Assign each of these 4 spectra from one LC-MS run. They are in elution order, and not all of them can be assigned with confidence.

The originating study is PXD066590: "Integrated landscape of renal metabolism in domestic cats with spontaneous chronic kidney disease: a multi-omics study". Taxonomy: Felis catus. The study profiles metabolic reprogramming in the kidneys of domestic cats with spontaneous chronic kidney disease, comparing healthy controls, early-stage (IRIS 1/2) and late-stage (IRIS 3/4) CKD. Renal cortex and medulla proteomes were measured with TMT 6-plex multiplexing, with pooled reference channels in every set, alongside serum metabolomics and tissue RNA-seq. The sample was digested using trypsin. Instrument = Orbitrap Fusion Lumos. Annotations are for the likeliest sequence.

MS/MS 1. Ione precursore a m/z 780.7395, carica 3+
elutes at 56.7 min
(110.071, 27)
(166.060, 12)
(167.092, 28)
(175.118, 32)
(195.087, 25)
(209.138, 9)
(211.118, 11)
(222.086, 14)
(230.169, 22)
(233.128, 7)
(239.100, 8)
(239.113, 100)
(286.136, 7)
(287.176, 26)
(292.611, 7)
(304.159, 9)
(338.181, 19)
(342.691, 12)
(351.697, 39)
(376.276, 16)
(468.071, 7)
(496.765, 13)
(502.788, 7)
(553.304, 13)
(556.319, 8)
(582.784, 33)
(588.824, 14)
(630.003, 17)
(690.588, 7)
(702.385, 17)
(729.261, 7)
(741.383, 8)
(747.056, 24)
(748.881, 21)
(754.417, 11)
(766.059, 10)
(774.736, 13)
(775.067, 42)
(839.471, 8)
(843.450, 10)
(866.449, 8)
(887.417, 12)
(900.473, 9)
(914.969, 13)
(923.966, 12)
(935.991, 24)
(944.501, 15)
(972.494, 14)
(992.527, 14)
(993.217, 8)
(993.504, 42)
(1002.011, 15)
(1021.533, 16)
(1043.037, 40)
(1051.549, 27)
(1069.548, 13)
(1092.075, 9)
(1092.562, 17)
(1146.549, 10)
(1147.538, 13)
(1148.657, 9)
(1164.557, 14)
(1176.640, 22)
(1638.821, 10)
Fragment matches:
110.071	H immonium
175.118	y1
211.118	a2
239.113	b2
286.136	int. VDA
287.176	y4++
304.159	y2
338.181	b3
342.691	y5-H2O++
351.697	y5++
496.765	b9++
553.304	b10++
556.319	y4-NH3
582.784	y9++
588.824	b11++
702.385	y5
747.056	y19+++
774.736	prec-H2O+++
775.067	prec-NH3+++
887.417	y7-NH3
900.473	y15-NH3++
935.991	y16-NH3++
944.501	y16++
992.527	b9
993.504	y17-NH3++
1002.011	y17++
1043.037	y18-NH3++
1051.549	y18++
1146.549	y9-H2O
1147.538	y9-NH3
1148.657	a11
1164.557	y9
1176.640	b11
1638.821	b15
Best match: THVDALRAQLAPYSDELRER (0.99)
Organism: Felis catus; Residues the ladder does not order: A5-Q9, P12-D15, L17-R18

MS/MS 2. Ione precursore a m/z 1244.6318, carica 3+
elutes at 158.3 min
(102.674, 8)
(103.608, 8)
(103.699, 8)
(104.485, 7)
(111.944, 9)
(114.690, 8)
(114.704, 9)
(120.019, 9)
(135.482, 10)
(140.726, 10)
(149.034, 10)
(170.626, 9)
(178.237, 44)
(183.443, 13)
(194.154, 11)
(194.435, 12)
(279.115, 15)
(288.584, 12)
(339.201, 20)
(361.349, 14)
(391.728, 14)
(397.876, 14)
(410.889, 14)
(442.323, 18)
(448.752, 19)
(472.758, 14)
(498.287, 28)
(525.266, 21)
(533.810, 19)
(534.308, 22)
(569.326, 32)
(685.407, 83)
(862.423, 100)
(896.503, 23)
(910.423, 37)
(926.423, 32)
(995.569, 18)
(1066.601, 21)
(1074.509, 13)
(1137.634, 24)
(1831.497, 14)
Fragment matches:
339.201	int. PIQ
442.323	b2
525.266	int. PIQGE
685.407	b4
896.503	b6
910.423	y8
995.569	b7
1066.601	b8
1137.634	b9
Best match: [TMT6plex]-VLQDPNVAAFM[Oxidation]VEPIQGEAGVVVPDPGYMMGVR via the M+1 peak (0.40) / [TMT6plex]-VLQDPNVAAFMVEPIQGEAGVVVPDPGYMM[Oxidation]GVR via the M+1 peak (0.10) / [TMT6plex]-VLQDPNVAAFMVEPIQGEAGVVVPDPGYM[Oxidation]MGVR via the M+1 peak (0.10)
Positional isomers that this scan does not fully resolve.

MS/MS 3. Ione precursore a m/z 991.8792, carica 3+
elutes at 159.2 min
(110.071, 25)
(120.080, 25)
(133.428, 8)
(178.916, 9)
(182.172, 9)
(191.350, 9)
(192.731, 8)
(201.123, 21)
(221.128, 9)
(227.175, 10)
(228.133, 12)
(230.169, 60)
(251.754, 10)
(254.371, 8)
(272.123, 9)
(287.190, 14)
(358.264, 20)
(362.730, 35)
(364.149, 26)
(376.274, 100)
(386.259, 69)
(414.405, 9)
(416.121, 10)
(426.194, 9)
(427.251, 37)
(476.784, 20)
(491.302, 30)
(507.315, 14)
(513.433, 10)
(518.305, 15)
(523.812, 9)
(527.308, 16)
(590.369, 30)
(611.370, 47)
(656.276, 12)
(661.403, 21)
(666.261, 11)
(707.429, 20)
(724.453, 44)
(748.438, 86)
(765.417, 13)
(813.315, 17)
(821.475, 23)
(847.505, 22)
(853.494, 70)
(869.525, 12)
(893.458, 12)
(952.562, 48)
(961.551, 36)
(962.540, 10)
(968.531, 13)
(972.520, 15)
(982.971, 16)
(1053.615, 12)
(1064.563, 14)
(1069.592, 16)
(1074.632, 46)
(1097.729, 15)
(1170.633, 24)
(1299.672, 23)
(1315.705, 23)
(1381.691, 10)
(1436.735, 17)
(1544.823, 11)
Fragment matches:
120.080	F immonium
201.123	int. VT
227.175	int. IL
228.133	int. LN
230.169	intact tag
287.190	b1
358.264	a2
364.149	int. TFD
376.274	y1
386.259	b2
491.302	y2
590.369	y3
611.370	b4
661.403	y4
707.429	b5-NH3
724.453	b5
748.438	y5
847.505	y6
853.494	b6
952.562	b7
961.551	y7
962.540	y7 iso1
1053.615	b8
1074.632	y8
1315.705	b10
Best match: [TMT6plex]-GVPQIEVTFDIDAN[Deamidated]GILNVSAVDK[TMT6plex] (0.85) / [TMT6plex]-GVPQIEVTFDIDANGILNVSAVDK[TMT6plex] via the M+1 peak (0.10)
Organism: Felis catus; Residues the ladder does not order: P3-Q4, F9-D10, I11-I16

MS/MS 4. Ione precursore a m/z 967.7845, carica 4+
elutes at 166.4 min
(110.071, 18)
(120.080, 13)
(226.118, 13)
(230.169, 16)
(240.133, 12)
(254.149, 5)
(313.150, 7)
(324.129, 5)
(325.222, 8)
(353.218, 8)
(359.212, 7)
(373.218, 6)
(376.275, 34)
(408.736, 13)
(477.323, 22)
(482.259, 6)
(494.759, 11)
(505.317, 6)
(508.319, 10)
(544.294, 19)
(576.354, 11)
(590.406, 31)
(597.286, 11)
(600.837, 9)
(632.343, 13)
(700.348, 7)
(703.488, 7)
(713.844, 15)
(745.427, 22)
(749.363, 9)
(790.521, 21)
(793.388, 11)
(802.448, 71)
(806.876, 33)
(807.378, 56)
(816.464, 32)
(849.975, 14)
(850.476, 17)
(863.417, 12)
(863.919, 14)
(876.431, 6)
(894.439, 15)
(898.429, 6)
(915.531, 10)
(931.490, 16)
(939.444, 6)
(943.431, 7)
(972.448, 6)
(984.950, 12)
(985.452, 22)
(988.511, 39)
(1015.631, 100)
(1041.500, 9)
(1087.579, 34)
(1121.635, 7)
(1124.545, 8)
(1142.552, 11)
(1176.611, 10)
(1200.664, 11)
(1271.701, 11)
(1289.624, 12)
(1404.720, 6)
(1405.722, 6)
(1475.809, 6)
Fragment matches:
230.169	intact tag
240.133	int. PAA
313.150	int. PQS
353.218	int. LPAA
359.212	b1
376.275	y1
477.323	y2
482.259	int. PAAIE
508.319	y7++
590.406	y3
597.286	int. PAAIED
632.343	b4
703.488	y4
745.427	b5
790.521	y5
816.464	b6
931.490	b7
988.511	b8
1015.631	y7
1087.579	b9
1200.664	b10
1271.701	b11
Best match: [TMT6plex]-EATTLAN[Deamidated]GVLASLNLPAAIEDVSGDTVPQSILTK[TMT6plex] (0.90)
Organism: Felis catus; Residues the ladder does not order: A2-T4, S12-V27, P28-Q29